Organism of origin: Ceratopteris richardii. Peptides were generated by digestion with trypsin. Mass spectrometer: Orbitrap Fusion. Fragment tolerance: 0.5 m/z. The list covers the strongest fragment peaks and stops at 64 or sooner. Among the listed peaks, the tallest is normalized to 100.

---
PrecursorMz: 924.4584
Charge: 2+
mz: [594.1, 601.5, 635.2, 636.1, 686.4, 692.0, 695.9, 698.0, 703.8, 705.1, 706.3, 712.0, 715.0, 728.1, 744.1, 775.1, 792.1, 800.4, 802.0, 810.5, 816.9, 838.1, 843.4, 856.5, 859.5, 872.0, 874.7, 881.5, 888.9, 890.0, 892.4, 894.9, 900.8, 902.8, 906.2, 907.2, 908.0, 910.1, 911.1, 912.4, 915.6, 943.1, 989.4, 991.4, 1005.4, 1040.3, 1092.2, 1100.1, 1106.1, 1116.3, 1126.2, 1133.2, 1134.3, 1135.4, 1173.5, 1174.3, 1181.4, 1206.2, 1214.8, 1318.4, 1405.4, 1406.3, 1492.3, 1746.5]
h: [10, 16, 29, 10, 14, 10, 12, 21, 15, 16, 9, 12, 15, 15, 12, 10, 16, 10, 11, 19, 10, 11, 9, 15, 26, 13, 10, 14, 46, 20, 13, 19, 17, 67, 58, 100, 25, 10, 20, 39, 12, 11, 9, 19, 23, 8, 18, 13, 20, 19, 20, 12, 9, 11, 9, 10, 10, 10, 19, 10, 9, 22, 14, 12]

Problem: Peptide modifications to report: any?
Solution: Modifications to report: none.

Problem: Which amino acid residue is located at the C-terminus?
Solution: Lysine, i.e. K.

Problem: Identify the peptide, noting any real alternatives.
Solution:
1. INQSSNAQVNSASTDAIK - 99%

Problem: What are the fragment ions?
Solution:
906.2 y9
1005.4 y10
698.0 b7-NH3
1126.2 b11-NH3
792.1 y8
705.1 y7
715.0 b7
1133.2 y11
1318.4 y13
775.1 y8-NH3
1134.3 y11 iso1
1405.4 y14
843.4 b8
706.3 y7 iso1

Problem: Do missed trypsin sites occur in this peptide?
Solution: Zero missed sites.

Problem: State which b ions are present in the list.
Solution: b7 and b8.